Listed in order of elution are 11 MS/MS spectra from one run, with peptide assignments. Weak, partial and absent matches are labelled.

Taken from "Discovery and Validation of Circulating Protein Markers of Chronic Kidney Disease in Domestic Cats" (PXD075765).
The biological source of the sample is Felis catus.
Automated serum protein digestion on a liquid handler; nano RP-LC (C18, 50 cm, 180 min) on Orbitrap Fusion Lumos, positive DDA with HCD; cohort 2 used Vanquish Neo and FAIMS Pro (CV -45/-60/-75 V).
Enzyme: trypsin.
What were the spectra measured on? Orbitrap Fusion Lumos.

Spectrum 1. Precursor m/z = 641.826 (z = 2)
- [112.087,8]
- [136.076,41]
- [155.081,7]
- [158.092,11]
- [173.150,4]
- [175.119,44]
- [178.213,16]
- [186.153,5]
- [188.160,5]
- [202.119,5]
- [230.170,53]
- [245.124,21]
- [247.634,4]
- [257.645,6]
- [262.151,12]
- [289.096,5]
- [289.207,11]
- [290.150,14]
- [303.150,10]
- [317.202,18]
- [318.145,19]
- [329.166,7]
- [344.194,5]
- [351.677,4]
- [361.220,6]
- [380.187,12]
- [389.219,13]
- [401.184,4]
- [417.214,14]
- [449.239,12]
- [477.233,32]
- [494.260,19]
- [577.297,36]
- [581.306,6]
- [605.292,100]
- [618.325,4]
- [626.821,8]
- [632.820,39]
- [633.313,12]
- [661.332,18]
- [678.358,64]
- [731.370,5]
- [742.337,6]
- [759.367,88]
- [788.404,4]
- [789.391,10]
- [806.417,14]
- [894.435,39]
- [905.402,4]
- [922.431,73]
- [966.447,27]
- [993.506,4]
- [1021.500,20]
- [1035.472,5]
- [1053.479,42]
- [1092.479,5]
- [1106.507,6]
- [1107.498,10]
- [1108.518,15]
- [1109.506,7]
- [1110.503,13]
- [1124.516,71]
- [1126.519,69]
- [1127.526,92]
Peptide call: [TMT6plex]-SC[Carbamidomethyl]QPGYVSR
Probability: 0.99
Formula: C51[13C]4H88N15[15N]O17S
Neutral mass: 1281.637 Da
Termini: one end was not made by the enzyme
Fragment assignments:
  175.119 y1
  262.151 y2
  361.220 y3
  581.306 y5
  678.358 y6
  806.417 y7
  966.447 y8
  317.202 b1
  477.233 b2
  605.292 b3
  759.367 b5
  922.431 b6
  1021.500 b7
  158.092 y1-17
  245.124 y2-17
  344.194 y3-17
  661.332 y6-17
  788.404 y7-18
  789.391 y7-17
  742.337 b5-17
  905.402 b6-17
  289.207 a1
  449.239 a2
  577.297 a3
  731.370 a5
  894.435 a6
  993.506 a7
  632.820 precursor-18^2
  633.313 precursor-17^2
  155.081 PG internal
  289.096 C[Carbamidomethyl]Q internal
  318.145 PGY internal
  417.214 PGYV internal
  112.087 imm R-17
  136.076 imm Y
  230.170 whole tag

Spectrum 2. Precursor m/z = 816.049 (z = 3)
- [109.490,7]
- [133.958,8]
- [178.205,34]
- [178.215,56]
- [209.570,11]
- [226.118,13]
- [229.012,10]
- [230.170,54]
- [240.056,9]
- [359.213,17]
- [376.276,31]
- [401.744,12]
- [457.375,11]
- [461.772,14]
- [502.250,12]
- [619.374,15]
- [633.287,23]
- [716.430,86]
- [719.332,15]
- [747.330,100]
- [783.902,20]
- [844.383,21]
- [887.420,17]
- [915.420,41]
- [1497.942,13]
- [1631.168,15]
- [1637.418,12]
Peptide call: [TMT6plex]-EC[Carbamidomethyl]NNPAPQN[Deamidated]GGNSC[Carbamidomethyl]PGWK[TMT6plex]
Probability: 0.70
Close rivals: [TMT6plex]-EC[Carbamidomethyl]NNPAPQNGGN[Deamidated]SC[Carbamidomethyl]PGWK[TMT6plex] [0.15]; anything else [0.15]
Neutral mass: 2445.125 Da
Fragment assignments, assuming the first:
  376.276 y1
  619.374 y3
  716.430 y4
  359.213 b1
  633.287 b3
  747.330 b4
  844.383 b5
  915.420 b6
  719.332 a4
  887.420 a6
  226.118 PQ internal
  230.170 whole tag

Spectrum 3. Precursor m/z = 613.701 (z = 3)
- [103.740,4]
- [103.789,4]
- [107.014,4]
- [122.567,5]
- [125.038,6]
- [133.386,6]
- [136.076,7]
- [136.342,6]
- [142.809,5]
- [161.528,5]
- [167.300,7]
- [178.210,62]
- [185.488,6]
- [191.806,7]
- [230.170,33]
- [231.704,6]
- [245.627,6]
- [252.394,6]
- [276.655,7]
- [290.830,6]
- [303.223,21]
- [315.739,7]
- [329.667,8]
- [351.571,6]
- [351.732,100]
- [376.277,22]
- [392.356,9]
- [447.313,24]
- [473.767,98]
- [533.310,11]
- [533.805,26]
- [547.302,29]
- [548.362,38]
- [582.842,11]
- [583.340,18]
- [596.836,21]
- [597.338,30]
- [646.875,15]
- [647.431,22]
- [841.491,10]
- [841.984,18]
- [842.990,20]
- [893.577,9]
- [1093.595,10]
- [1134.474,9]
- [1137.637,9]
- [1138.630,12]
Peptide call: [TMT6plex]-K[TMT6plex]N[Deamidated]EDFVVTAK[TMT6plex]
Probability: 0.99
Formula: C75[13C]12H142N15[15N]3O24
Neutral mass: 1838.081 Da
Fragment assignments:
  376.277 y1
  447.313 y2
  548.362 y3
  647.431 y4
  893.577 y6
  1137.637 y8
  351.732 b2^2
  473.767 b4^2
  1093.595 b5
  547.302 b5^2
  596.836 b6^2
  230.170 whole tag
  597.338 b6^2 13C

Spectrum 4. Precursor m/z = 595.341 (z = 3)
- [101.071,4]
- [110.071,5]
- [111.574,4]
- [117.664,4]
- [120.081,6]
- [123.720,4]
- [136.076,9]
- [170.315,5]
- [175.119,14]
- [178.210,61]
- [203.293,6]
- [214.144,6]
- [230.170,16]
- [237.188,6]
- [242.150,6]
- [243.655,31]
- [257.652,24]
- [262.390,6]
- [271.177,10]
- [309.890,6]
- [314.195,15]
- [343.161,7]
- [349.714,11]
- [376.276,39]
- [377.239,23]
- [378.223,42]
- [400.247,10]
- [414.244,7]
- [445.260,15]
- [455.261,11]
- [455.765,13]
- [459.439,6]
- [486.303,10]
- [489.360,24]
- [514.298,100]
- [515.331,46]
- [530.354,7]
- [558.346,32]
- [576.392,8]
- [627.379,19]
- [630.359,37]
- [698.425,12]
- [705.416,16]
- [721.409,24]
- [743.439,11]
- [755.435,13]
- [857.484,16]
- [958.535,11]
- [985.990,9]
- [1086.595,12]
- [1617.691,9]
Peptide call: [TMT6plex]-FHLAGATNLN[Deamidated]GGLLR
Probability: 0.99
Formula: C77[13C]4H131N22[15N]O22
Neutral mass: 1783.001 Da
Fragment assignments:
  175.119 y1
  515.331 y5
  630.359 y6
  743.439 y7
  857.484 y8
  958.535 y9
  1086.595 y11
  377.239 b1
  514.298 b2
  257.652 b2^2
  627.379 b3
  314.195 b3^2
  698.425 b4
  349.714 b4^2
  755.435 b5
  378.223 b5^2
  271.177 y2-17
  455.261 b7-18^2
  486.303 a2
  242.150 LAG internal
  343.161 NLN[Deamidated] internal
  110.071 imm H
  120.081 imm F
  230.170 whole tag

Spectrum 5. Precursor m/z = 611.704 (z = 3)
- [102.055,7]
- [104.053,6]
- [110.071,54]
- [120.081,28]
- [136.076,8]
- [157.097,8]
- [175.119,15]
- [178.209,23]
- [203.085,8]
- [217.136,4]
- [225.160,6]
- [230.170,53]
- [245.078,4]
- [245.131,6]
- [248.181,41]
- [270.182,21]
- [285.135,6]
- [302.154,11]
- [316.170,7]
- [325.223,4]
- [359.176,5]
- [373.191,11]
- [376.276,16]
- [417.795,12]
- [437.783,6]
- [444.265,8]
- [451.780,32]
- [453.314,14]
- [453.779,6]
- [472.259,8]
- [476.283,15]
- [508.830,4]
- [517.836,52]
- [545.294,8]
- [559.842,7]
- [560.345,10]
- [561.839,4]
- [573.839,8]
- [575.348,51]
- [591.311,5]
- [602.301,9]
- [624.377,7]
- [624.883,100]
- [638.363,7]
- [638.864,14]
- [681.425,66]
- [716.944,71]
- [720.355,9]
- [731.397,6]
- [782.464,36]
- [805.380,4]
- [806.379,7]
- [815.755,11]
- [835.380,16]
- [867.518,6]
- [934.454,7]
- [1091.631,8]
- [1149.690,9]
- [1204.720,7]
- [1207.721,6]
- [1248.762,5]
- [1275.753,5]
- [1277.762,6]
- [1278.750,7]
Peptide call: VGLMAIVDEATK[TMT6plex]K[TMT6plex]
Probability: 0.99
Formula: C76[13C]8H147N17[15N]2O23S
Neutral mass: 1832.090 Da
Fragment assignments:
  376.276 y1
  417.795 y3^2
  453.314 y4^2
  517.836 y5^2
  1149.690 y6
  575.348 y6^2
  1248.762 y7
  624.883 y7^2
  681.425 y8^2
  716.944 y9^2
  782.464 y10^2
  867.518 y12^2
  157.097 b2
  270.182 b3
  472.259 b5
  508.830 y5-18^2
  444.265 a5
  203.085 MA internal
  217.136 LM-28 internal
  245.078 DE internal
  245.131 LM internal
  302.154 GLM internal
  316.170 LMA internal
  373.191 GLMA internal
  102.055 imm E
  104.053 imm M
  230.170 whole tag

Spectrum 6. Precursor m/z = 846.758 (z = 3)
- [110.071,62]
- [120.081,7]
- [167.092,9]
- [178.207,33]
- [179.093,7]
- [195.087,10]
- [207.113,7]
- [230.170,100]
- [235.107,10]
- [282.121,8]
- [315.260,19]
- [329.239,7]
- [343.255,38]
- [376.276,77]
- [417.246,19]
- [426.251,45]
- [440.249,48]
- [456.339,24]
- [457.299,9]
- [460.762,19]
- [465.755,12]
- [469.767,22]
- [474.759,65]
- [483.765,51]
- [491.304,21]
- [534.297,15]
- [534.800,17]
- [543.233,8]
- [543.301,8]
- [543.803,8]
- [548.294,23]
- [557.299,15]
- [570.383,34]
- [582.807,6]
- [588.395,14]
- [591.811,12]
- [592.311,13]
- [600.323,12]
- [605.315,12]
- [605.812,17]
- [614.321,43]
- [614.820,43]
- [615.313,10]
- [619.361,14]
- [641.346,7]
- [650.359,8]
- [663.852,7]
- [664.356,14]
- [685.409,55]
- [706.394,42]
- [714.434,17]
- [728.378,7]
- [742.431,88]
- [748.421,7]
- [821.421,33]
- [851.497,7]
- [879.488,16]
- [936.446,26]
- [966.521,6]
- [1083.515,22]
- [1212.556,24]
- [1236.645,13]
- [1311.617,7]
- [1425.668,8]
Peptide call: [TMT6plex]-IINN[Deamidated]GHSFNVEFDDSQDK[TMT6plex]
Probability: 0.99
Formula: C105[13C]8H170N26[15N]2O38
Neutral mass: 2537.252 Da
Fragment assignments:
  376.276 y1
  491.304 y2
  619.361 y3
  706.394 y4
  821.421 y5
  936.446 y6
  1083.515 y7
  1212.556 y8
  1311.617 y9
  1425.668 y10
  343.255 b1
  456.339 b2
  570.383 b3
  685.409 b4
  742.431 b5
  879.488 b6
  440.249 b6^2
  966.521 b7
  483.765 b7^2
  557.299 b8^2
  614.321 b9^2
  663.852 b10^2
  728.378 b11^2
  474.759 b7-18^2
  548.294 b8-18^2
  605.315 b9-18^2
  605.812 b9-17^2
  315.260 a1
  714.434 a5
  851.497 a6
  167.092 GH-28 internal
  195.087 GH internal
  207.113 SF-28 internal
  235.107 SF internal
  282.121 GHS internal
  110.071 imm H
  120.081 imm F
  230.170 whole tag
  614.820 b9^2 13C

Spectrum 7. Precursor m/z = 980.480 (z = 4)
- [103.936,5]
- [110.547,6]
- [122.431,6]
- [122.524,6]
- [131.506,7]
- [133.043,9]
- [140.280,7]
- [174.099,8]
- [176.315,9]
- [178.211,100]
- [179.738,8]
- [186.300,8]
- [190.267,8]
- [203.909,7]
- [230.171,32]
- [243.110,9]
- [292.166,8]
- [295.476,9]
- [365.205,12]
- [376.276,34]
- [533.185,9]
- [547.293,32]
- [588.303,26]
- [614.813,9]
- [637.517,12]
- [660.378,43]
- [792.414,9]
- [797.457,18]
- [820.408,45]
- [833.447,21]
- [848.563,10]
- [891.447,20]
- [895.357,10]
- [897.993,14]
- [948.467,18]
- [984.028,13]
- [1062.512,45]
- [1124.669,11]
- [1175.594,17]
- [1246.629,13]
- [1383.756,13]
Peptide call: [TMT6plex]-STELC[Carbamidomethyl]AGNLAGGTDSC[Carbamidomethyl]QGDSGGPLVC[Carbamidomethyl]FEK[TMT6plex]DK[TMT6plex] isolated at M+1
Probability: 0.98
Formula: C154[13C]12H268N41[15N]3O58S3
Neutral mass: 3917.891 Da (M+1 peak)
Fragment assignments:
  376.276 y1
  848.563 y3
  1124.669 y5
  797.457 y9^2
  897.993 y12^2
  984.028 y14^2
  547.293 b3
  660.378 b4
  820.408 b5
  891.447 b6
  948.467 b7
  1062.512 b8
  1175.594 b9
  1246.629 b10
  792.414 a5
  243.110 AGN internal
  133.043 imm C(cam)
  230.171 whole tag

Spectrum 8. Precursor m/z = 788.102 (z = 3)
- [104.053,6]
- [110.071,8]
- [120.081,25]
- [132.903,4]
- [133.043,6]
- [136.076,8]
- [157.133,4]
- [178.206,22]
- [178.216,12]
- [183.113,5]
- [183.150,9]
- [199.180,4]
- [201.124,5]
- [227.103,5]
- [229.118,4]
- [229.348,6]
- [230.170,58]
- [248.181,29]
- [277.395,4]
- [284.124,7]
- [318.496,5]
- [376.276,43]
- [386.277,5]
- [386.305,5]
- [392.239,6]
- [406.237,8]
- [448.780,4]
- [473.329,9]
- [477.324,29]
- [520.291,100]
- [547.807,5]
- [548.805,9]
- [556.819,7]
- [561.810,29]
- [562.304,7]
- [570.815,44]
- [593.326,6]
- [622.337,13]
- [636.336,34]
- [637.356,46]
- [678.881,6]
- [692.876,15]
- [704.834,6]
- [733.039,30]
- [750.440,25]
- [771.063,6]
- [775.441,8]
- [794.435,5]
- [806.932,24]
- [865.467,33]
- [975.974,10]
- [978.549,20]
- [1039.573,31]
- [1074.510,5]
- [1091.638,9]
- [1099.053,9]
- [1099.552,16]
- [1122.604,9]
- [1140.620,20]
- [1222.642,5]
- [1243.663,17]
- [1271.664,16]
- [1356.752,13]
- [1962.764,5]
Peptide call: [TMT6plex]-RPQEALN[Deamidated]TMILDIC[Carbamidomethyl]TK[TMT6plex]
Probability: 0.98
Formula: C96[13C]8H178N24[15N]2O31S2
Neutral mass: 2361.284 Da
Fragment assignments:
  376.276 y1
  477.324 y2
  637.356 y3
  750.440 y4
  865.467 y5
  978.549 y6
  1091.638 y7
  406.237 b5^2
  1039.573 b7
  520.291 b7^2
  1140.620 b8
  570.815 b8^2
  1271.664 b9
  636.336 b9^2
  692.876 b10^2
  806.932 b12^2
  794.435 b5-17
  1122.604 b8-18
  561.810 b8-18^2
  562.304 b8-17^2
  1243.663 a9
  201.124 LN[Deamidated]-28 internal
  229.118 LN[Deamidated] internal
  104.053 imm M
  133.043 imm C(cam)
  230.170 whole tag

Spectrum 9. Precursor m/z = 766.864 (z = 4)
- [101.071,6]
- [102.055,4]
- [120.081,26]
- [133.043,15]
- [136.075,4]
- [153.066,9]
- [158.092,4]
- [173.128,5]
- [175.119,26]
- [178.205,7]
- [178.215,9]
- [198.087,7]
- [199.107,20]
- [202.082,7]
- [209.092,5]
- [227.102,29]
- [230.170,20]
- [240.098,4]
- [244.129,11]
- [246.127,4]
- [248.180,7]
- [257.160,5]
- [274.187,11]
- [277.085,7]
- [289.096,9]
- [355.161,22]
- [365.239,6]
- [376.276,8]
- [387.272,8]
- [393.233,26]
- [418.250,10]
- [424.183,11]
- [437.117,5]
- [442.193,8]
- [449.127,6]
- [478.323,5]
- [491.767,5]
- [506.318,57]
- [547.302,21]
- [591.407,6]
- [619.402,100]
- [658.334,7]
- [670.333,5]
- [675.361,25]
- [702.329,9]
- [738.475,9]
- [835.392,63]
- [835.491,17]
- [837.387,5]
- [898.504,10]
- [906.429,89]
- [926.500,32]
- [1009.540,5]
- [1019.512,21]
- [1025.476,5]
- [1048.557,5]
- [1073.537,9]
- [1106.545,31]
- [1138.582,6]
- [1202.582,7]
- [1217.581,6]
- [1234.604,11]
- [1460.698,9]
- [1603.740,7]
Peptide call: [TMT6plex]-YLLFC[Carbamidomethyl]M[Oxidation]ENSAEPEQSLAC[Carbamidomethyl]QC[Carbamidomethyl]LVR isolated at M+1
Probability: 0.99
Formula: C127[13C]4H208N33[15N]O42S4
Neutral mass: 3063.427 Da (M+1 peak)
Fragment assignments:
  175.119 y1
  274.187 y2
  387.272 y3
  547.302 y4
  675.361 y5
  835.392 y6
  906.429 y7
  1019.512 y8
  1106.545 y9
  1234.604 y10
  1460.698 y12
  393.233 b1
  506.318 b2
  619.402 b3
  926.500 b5
  1073.537 b6
  1202.582 b7
  1603.740 b11
  158.092 y1-17
  257.160 y2-17
  658.334 y5-17
  1217.581 y10-17
  1009.540 b6-64
  1138.582 b7-64
  365.239 a1
  478.323 a2
  591.407 a3
  898.504 a5
  199.107 EP-28 internal
  202.082 NS internal
  209.092 EP-18 internal
  227.102 EP internal
  277.085 M[Oxidation]E internal
  289.096 C[Carbamidomethyl]Q internal
  355.161 PEQ internal
  437.117 C[Carbamidomethyl]M[Oxidation]E internal
  442.193 PEQS internal
  449.127 C[Carbamidomethyl]QC[Carbamidomethyl] internal
  101.071 imm Q
  102.055 imm E
  120.081 imm F
  133.043 imm C(cam)
  136.075 imm Y
  230.170 whole tag

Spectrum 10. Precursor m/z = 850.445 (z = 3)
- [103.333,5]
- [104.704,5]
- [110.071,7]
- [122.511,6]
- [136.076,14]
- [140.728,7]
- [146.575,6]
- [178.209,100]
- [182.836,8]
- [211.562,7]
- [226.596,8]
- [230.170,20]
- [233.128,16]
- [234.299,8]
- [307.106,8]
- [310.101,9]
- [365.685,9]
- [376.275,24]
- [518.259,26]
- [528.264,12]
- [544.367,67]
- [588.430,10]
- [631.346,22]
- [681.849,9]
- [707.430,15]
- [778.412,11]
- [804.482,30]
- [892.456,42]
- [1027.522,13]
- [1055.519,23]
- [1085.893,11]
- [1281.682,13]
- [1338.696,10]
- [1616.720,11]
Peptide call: [TMT6plex]-QC[Carbamidomethyl]IFNYLIN[Deamidated]GEYPYPAK[TMT6plex]
Probability: 0.90
Formula: C114[13C]8H179N23[15N]2O32S
Neutral mass: 2548.313 Da
Fragment assignments:
  376.275 y1
  544.367 y3
  707.430 y4
  804.482 y5
  518.259 b2
  631.346 b3
  778.412 b4
  892.456 b5
  1055.519 b6
  1281.682 b8
  1027.522 a6
  136.076 imm Y
  230.170 whole tag

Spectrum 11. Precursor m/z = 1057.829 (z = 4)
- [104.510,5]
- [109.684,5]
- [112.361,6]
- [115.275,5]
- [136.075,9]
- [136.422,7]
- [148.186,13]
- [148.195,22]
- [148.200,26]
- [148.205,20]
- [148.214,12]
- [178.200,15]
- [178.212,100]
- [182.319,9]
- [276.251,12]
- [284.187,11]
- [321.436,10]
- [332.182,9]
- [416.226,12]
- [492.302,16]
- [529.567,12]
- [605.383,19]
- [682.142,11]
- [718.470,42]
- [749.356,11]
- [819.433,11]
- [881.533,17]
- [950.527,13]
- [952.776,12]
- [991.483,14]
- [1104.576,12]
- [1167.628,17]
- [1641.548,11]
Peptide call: [TMT6plex]-VYLLYGNDLGLPPIDLDLDK[TMT6plex]EAHVILEGFEPSGR isolated at M+2
Probability: 0.90
Formula: C189[13C]8H307N43[15N]2O57
Neutral mass: 4227.287 Da (M+2 peak)
Fragment assignments:
  416.226 y4
  749.356 y7
  991.483 y9
  1104.576 y10
  492.302 b2
  605.383 b3
  718.470 b4
  881.533 b5
  1167.628 b8
  136.075 imm Y